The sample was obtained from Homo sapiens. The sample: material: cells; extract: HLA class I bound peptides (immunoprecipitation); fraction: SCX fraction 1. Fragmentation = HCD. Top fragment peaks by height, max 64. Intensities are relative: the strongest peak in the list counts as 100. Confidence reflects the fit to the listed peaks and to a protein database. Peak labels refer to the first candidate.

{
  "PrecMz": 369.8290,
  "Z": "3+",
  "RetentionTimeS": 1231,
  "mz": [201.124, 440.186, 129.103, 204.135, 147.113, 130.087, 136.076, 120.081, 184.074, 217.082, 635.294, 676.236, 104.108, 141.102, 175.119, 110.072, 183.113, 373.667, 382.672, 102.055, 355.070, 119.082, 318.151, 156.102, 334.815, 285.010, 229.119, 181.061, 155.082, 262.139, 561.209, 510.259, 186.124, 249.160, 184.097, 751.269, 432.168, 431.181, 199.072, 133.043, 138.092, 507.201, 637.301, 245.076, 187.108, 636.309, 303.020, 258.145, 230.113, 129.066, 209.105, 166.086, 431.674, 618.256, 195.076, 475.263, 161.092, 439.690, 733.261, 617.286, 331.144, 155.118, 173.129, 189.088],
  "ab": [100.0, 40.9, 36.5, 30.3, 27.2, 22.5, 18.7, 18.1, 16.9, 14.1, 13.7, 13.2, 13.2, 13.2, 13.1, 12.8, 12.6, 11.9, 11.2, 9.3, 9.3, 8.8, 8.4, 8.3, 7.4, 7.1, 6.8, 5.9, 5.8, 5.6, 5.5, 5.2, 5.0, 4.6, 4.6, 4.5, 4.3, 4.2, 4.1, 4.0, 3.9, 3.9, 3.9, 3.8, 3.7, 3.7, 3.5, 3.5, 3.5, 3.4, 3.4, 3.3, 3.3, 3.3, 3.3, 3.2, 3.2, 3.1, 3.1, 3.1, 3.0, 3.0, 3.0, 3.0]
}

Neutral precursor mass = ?
It comes to 1106.465 Da, via (m/z − 1.00728) × 3.

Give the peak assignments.
147.113 -> y1, 204.135 -> y2, 475.263 -> y4, 635.294 -> y5, 318.151 -> y5^2+, 382.672 -> y6^2+, 440.186 -> y7^2+, 229.119 -> b2, 129.103 -> y1-H2O, 130.087 -> y1-NH3, 186.124 -> y2-H2O, 187.108 -> y2-NH3, 617.286 -> y5-H2O, 373.667 -> y6-H2O^2+, 431.181 -> y7-H2O^2+, 431.674 -> y7-NH3^2+, 201.124 -> a2, 217.082 -> DQ(+0.98)-CO internal, 245.076 -> DQ(+0.98) internal, 432.168 -> C(+57.02)RD internal, 561.209 -> DQ(+0.98)C(+57.02)R internal, 133.043 -> imm C(cam)

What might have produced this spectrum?
DLDQ(+0.98)C(+57.02)RDGK, confident, 99%

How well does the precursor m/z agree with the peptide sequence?
The calculated m/z equals 369.8294; accordingly, the error equals -1.0 ppm.

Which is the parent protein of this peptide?
Protein S100-A10 (S100A10, P60903), residues 58 to 66.

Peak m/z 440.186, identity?
The peak at m/z 440.186 is y7^2+: the last 7 residues (DQCRDGK), charge 2+.

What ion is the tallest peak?
m/z: 201.124 | Ion: a2 | Description: the first 2 residues (DL), charge 1+, minus CO